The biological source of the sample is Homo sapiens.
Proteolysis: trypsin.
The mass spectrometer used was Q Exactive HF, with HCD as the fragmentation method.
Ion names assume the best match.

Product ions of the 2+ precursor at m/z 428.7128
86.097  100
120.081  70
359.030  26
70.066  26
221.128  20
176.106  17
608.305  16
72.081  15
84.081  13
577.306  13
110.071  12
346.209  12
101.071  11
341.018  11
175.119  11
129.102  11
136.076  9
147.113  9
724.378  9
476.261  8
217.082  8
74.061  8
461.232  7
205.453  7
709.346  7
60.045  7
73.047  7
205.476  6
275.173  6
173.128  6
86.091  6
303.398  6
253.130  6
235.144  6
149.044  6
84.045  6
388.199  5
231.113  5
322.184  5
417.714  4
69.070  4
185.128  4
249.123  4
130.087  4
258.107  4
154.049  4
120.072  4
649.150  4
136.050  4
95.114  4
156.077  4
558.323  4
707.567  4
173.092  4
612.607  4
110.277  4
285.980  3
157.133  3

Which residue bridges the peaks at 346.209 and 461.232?
Difference 115.023, in line with aspartate (D) (residue mass 115.027).

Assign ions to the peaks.
mz,ion
147.113,y1
275.173,y3
346.209,y4
461.232,y5
608.305,y6
709.346,y7
249.123,b2
129.102,y1-18
130.087,y1-17
231.113,b2-18
221.128,a2
74.061,imm. T
84.081,imm. K-17
120.081,imm. F

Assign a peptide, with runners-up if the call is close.
1) FTFDAGAK [99%]

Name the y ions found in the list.
y1, y3, y4, y5, y6 and y7.